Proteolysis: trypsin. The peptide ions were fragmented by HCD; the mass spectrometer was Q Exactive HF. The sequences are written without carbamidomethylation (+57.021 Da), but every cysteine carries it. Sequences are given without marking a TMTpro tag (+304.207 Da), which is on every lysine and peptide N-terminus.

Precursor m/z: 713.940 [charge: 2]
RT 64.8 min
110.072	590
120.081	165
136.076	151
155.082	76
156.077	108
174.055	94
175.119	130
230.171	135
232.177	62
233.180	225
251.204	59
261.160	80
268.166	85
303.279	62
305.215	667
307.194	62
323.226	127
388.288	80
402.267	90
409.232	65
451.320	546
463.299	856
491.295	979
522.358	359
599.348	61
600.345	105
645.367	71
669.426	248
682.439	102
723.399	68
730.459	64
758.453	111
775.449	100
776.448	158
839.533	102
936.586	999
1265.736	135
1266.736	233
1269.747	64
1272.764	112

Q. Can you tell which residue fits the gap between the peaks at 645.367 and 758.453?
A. Gap: 113.086 | Match: leucine or isoleucine (L/I) | Residue mass: 113.084

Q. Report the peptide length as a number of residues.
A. Its length is 7 residues.

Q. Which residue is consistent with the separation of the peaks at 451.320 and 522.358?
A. The interval measures 71.038 and matches alanine (A), residue mass 71.037.

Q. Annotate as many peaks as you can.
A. 451.320 -> y1; 522.358 -> y2; 669.426 -> y3; 839.533 -> y5; 936.586 -> y6; 491.295 -> b1; 645.367 -> b3; 758.453 -> b4; 463.299 -> a1; 730.459 -> a4; 155.082 -> internal PG; 261.160 -> internal LF; 268.166 -> internal PGL; 120.081 -> F immonium; 305.215 -> tag ion

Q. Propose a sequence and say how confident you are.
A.
* WPGLFAK: 99%

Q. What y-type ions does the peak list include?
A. y1, y2, y3, y5 and y6.

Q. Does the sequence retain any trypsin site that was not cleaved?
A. None present.

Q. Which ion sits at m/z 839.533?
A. The peak at m/z 839.533 belongs to y5, i.e. the last 5 residues (GLFAK), charge 1+.